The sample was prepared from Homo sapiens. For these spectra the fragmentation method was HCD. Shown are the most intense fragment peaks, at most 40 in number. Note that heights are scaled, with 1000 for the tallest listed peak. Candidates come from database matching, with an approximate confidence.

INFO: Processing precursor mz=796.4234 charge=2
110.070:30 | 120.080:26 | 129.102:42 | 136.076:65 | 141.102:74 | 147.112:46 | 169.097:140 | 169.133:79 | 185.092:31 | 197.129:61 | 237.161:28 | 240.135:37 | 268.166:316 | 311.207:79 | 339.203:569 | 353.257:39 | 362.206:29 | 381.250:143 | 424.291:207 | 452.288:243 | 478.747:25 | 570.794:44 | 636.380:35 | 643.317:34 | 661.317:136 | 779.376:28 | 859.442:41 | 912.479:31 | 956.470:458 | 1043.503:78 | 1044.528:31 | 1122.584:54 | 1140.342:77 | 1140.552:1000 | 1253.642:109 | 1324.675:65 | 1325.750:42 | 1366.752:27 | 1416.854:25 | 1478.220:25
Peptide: APVALPSPPTPSDGGTK
Estimated confidence: very strong
Competing matches: nothing close
Precursor error: +4.3 ppm
Cleavages seen: 9 of 16
Protein match: 1-phosphatidylinositol 4,5-bisphosphate phosphodiesterase delta-3 (PLCD3, Q8N3E9)
Species: Homo sapiens
Precursor neutral mass: 1590.832 Da
Annotation: 129.102 [y1-H2O+]; 141.102 [a2+]; 147.112 [y1+]; 169.097 [b2+]; 169.133 [int PV-CO]; 185.092 [int PS]; 197.129 [int PV]; 268.166 [b3+]; 311.207 [a4+]; 339.203 [b4+]; 362.206 [y4+]; 381.250 [int PVAL]; 424.291 [a5+]; 452.288 [b5+]; 636.380 [b7+]; 661.317 [y7+]; 956.470 [y10+]; 1043.503 [y11+]; 1140.552 [y12+]; 1253.642 [y13+]; 1324.675 [y14+]